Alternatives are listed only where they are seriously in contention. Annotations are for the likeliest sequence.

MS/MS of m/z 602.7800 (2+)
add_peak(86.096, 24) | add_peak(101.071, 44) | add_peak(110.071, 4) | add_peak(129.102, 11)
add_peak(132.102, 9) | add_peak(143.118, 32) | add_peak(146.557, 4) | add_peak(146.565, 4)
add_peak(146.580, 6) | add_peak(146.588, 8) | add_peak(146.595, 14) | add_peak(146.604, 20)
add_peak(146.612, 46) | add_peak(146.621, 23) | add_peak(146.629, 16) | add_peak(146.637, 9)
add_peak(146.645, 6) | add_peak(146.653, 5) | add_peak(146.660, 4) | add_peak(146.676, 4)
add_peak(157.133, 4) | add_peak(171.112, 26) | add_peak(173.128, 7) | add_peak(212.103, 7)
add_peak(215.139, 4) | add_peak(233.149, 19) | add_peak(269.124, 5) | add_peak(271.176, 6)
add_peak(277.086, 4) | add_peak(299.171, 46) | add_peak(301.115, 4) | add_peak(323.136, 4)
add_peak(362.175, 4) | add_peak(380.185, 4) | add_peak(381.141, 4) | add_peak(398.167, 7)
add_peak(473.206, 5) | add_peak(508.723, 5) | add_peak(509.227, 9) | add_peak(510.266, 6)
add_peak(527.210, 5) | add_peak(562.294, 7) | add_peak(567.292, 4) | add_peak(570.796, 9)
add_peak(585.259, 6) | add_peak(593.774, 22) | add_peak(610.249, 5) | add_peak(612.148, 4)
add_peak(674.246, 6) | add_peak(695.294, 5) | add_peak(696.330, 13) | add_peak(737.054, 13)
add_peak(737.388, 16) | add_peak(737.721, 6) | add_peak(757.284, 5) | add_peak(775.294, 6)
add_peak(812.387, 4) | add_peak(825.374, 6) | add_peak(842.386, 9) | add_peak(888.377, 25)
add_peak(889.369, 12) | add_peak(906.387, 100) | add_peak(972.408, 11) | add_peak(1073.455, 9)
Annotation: 132.102 is y1 +L, 233.149 is y2 +T, 380.185 is y3 +M[Oxidation], 509.227 is y4 +E, 695.294 is y6 +GE, 906.387 is y8 +PN, 171.112 is b2 +GL, 299.171 is b3 +Q, 510.266 is b5 +PN, 567.292 is b6 +G, 696.330 is b7 +E, 825.374 is b8 +E, 972.408 is b9 +M[Oxidation], 1073.455 is b10 +T, 215.139 is y2-H2O, 362.175 is y3-H2O, 842.386 is y8-CH4SO, 888.377 is y8-H2O, 143.118 is a2, 271.176 is a3, 593.774 is precursor-H2O^2, 212.103 is internal PN, 269.124 is internal PNG, 277.086 is internal EM[Oxidation], 301.115 is internal NGE, 398.167 is internal PNGE, 527.210 is internal PNGEE, 674.246 is internal PNGEEM[Oxidation], 86.096 is imm L/I, 101.071 is imm Q
Candidates, best first:
1) GLQPNGEEM[Oxidation]TL: very strong, 99%
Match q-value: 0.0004; Protein match: Ubiquitin-like modifier-activating enzyme 1 (UBA1, P22314); Position in protein: 962-972; Species: Homo sapiens; Residues the ladder does not order: G1-L2, P4-N5

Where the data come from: Sample: Homo sapiens. Conditions of this sample: run type: fraction series; strain: SK-N-MC expressing HLA-A*02:01; material: cells; health: Ewing sarcoma; treatment: interferon gamma; dose: 100 IU/mL; time: 24 h; extract: HLA class I peptides (bb7.2 immunoprecipitation); fraction: 8. The workflow contained no protease digestion step. The fragmentation method was HCD, and the measurements were made on Orbitrap Fusion.